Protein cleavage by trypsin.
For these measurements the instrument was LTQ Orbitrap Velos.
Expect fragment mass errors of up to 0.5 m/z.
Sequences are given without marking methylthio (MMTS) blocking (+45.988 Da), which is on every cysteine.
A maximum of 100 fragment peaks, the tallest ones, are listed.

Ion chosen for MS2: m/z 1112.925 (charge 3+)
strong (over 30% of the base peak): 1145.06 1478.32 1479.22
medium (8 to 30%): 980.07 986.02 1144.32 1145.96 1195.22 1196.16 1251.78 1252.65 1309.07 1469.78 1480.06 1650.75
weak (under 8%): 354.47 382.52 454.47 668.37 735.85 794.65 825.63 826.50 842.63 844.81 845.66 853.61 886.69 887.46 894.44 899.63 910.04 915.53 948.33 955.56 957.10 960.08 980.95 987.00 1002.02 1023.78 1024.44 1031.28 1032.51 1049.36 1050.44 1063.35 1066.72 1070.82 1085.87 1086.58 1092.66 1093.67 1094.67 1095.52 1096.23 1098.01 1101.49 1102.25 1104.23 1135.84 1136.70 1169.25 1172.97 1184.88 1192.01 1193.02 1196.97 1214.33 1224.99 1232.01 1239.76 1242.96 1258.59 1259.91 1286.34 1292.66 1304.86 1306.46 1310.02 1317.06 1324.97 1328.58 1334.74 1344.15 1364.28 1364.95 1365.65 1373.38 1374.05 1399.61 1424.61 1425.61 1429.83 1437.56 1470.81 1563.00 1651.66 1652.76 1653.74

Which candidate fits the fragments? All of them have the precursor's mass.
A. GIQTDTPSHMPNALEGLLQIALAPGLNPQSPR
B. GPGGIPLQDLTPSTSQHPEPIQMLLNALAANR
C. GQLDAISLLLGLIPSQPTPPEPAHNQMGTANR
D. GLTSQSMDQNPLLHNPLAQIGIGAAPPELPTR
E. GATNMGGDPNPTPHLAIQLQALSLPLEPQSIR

B - GPGGIPLQDLTPSTSQHPEPIQMLLNALAANR. Matched b and y fragment ions: 6 for A, 25 for B, 2 for C, 5 for D and 6 for E.

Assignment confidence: 90%
Fragment ions:
y9 955.56
y10 1086.58
y13 1424.61
y15 1650.75
y16^2+ 894.44
y18^2+ 1002.02
y21^2+ 1145.06
y22^2+ 1195.22
y23^2+ 1251.78
y24^2+ 1309.07
y27^2+ 1478.32
y27^3+ 986.02
b10 948.33
b11 1049.36
y27-H2O^3+ or y27-NH3^3+ 980.07
b11 iso1 1050.44
y13 iso1 1425.61
y15 iso1 1651.66